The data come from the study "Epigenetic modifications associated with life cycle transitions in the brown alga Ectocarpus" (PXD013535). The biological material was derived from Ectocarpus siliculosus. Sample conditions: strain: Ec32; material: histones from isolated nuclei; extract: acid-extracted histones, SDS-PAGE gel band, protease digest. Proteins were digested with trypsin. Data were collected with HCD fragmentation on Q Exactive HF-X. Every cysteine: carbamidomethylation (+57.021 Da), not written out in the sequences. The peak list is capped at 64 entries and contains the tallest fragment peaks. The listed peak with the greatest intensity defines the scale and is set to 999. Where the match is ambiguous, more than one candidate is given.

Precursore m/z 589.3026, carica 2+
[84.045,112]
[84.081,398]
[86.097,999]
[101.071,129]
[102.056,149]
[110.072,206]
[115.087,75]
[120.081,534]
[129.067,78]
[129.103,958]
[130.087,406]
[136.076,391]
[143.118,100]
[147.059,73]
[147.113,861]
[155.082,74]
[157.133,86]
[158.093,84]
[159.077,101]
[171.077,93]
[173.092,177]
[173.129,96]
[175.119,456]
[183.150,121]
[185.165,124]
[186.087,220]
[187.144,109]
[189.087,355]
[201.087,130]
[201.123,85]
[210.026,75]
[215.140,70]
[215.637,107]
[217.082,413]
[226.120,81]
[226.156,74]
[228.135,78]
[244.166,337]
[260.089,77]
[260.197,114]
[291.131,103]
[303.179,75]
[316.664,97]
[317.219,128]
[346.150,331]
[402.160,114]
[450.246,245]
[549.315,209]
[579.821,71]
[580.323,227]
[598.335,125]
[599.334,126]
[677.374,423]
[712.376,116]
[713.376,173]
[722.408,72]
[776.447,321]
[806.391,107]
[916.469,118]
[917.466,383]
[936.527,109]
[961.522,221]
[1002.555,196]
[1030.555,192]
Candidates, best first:
1. SEGQVQVFQR 99%
Molecular formula: C50H80N16O17; Intensity explained: 28%; Cleavages seen: 7 of 9; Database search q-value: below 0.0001; From protein: Phospholipase A-2-activating protein (Esi_0088_0027, D7G8A6); Species: Ectocarpus siliculosus; Residues the ladder does not order: S1-E2, G3-Q4
Ion assignments:
ion	m/z
imm. E-H2O	84.045
imm. Q	101.071
imm. E	102.056
imm. F	120.081
y1-NH3	158.093
y1	175.119
a2	189.087
b2	217.082
y2	303.179
b4	402.160
y3	450.246
y4	549.315
y5	677.374
y6	776.447
y8	961.522